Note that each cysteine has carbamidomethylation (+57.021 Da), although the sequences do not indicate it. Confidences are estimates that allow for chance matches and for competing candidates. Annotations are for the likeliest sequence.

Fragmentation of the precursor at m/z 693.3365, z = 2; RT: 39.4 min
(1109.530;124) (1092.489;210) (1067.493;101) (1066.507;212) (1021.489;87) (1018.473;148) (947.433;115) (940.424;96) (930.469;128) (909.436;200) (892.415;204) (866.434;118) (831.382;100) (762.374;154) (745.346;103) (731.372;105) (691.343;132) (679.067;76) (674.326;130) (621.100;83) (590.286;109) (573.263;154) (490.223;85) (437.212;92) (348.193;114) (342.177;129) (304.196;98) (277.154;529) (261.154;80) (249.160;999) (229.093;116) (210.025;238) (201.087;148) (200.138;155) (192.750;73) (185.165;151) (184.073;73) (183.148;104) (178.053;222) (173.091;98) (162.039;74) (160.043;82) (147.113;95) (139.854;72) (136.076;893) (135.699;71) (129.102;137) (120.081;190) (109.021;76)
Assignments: 147.113 = y1 +K; 304.196 = y2 +R(cit); 590.286 = y5 +GND; 691.343 = y6 +T; 762.374 = y7 +A; 909.436 = y8 +F; 1109.530 = y10 +AE; 277.154 = b2 +YL; 348.193 = b3 +A; 129.102 = y1-H2O; 573.263 = y5-NH3; 745.346 = y7-NH3; 892.415 = y8-NH3; 1092.489 = y10-NH3; 249.160 = a2; 173.091 = int. AT; 201.087 = int. AE; 120.081 = immonium F; 136.076 = immonium Y
Likeliest peptide: YLAEFATGNDR(cit)K - fairly confident
Chemical formula: C61H92N16O21
Calculated monoisotopic mass: 1384.6623 Da
Mass error: -2.8 ppm
Intensity explained: 58%
Bond coverage: 8 of 11
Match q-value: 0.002
Protein match: 14-3-3 protein epsilon (YWHAE, P62258)
Residues: 131-142
Measured neutral mass: 1384.658 Da

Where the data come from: Peptides were produced with trypsin as the protease. Run on Q Exactive, fragmented with HCD.